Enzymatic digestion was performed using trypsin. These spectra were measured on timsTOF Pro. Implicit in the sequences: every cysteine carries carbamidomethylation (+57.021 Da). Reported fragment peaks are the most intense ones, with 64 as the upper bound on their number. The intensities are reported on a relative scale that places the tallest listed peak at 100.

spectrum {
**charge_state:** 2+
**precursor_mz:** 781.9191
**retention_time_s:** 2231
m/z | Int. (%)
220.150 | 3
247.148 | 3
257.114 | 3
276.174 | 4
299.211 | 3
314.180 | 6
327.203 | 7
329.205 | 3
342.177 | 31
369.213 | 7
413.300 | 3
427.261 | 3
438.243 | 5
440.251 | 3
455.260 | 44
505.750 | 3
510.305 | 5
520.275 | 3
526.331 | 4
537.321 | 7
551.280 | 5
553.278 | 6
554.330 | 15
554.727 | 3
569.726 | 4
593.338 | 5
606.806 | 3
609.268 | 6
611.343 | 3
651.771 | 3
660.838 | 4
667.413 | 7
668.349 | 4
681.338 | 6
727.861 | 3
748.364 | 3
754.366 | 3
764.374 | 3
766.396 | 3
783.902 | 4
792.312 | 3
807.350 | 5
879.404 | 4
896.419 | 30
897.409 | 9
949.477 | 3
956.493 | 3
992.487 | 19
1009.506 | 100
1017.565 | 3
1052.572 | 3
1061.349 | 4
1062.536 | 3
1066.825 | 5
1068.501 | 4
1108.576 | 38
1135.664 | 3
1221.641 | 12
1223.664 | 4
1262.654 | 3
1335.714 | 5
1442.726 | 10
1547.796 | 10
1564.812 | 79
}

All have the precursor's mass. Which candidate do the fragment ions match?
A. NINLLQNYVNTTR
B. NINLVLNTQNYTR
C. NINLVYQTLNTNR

B = NINLVLNTQNYTR.

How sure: very strong
Labelled peaks: a3 at 314.180 | internal-NLV at 327.203 | b3 at 342.177 | b4-NH3 at 438.243 | b4 at 455.260 | a5 at 526.331 | y4 at 553.278 | b5 at 554.330 | y10(2+) at 611.343 | b6 at 667.413 | y11(2+) at 668.349 | y5 at 681.338 | y6-H2O at 764.374 | y7-NH3 at 879.404 | y7 at 896.419 | y8-NH3 at 992.487 | y8 at 1009.506 | y9 at 1108.576 | y10 at 1221.641 | y11 at 1335.714